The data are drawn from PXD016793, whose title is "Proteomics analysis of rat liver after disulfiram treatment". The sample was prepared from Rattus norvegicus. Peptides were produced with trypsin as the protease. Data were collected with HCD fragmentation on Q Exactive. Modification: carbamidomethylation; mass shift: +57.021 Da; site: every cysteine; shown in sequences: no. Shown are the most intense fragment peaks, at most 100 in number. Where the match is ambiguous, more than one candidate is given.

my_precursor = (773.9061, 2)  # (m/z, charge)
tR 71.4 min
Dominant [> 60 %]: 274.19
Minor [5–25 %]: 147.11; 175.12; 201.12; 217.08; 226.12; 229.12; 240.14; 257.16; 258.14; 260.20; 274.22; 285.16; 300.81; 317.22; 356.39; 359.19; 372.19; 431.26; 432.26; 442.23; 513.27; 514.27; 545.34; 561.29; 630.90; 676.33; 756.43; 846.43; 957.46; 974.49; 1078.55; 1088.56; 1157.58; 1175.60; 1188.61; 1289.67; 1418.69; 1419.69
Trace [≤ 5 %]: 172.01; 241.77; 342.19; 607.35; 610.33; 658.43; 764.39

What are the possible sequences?
#1 KETTIQGLDGLSER, probability 99%

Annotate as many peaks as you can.
175.12 y1
240.14 b2-H2O
258.14 b2
359.19 b3
442.23 b4-H2O
513.27 b10-H2O^2+
561.29 y5
676.33 y6
846.43 y8
957.46 y9-NH3
974.49 y9
1188.61 y11
1289.67 y12
1418.69 y13

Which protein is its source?
Fructose-bisphosphate aldolase B (Aldob, P00884), residues 121 to 134.